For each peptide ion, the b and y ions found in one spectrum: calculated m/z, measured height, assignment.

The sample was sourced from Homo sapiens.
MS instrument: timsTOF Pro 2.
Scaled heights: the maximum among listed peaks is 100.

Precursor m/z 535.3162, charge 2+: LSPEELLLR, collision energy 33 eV
288.203; 29% y2 / 401.287; 26% y3 / 514.371; 42% y4
556.261; 20% b5 / 643.414; 100% y5 / 669.345; 13% b6
772.456; 53% y6 / 782.429; 18% b7 / 869.509; 80% y7
956.541; 23% y8

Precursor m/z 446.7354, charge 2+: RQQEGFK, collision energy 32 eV
285.167; 35% b2 / 294.181; 23% y2 / 351.203; 30% y3
413.226; 100% b3 / 542.268; 41% b4 / 599.290; 80% b5
608.304; 23% y5 / 746.358; 6% b6

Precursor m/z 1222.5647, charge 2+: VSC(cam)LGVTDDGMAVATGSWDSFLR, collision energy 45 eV
517.244; 21% b5 / 616.312; 58% b6 / 637.330; 62% y5
910.442; 40% y7 / 947.414; 17% b9 / 967.463; 20% y8
1068.511; 30% y9 / 1135.476; 42% b11 / 1238.616; 27% y11
1305.581; 60% b13 / 1309.654; 100% y12 / 1376.618; 32% b14

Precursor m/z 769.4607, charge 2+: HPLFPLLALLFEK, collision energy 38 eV
423.224; 20% y3 / 495.271; 47% b4 / 649.392; 56% y5
720.429; 100% y6 / 818.492; 30% b7 / 833.513; 8% y7
889.529; 42% b8 / 1043.650; 40% y9 / 1115.698; 21% b10
1190.718; 41% y10 / 1303.802; 21% y11

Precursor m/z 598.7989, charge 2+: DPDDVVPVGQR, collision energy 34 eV
213.087; 23% b2 / 303.178; 44% y2 / 328.114; 87% b3
360.199; 48% y3 / 443.141; 69% b4 / 459.267; 47% y4
542.209; 42% b5 / 556.320; 69% y5 / 641.278; 40% b6
655.389; 44% y6 / 754.457; 39% y7 / 869.484; 34% y8
984.511; 100% y9